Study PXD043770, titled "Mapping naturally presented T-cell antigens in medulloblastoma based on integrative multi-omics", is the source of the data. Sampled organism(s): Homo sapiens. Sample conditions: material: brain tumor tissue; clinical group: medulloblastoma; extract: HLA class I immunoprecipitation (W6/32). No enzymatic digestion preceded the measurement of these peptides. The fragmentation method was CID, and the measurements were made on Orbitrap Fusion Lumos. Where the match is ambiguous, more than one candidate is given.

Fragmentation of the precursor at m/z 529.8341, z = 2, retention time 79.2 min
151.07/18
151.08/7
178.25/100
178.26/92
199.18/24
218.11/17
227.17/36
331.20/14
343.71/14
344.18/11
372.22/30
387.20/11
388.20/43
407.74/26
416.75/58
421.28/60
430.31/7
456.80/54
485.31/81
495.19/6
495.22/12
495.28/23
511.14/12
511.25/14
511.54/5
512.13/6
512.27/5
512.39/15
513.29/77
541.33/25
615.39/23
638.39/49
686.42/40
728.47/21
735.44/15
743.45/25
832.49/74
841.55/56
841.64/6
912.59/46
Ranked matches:
#1 LLPPPPLLAGA 99%
Theoretical neutral mass: 1057.6536 Da | Intensity explained: 37% | Backbone bonds with an ion: 8 of 10 | From protein: Astrotactin-2 (ASTN2, O75129) | Observed mass: 1057.654 Da | Order not shown by the fragments: G10-A11
Identified fragments: y9 832.49; b4 421.28; b8 841.55; y7 638.39; b9 912.59; b2 227.17; y6 541.33; a2 199.18; b6 615.39; b7 728.47; y3 218.11; y8 735.44; y4 331.20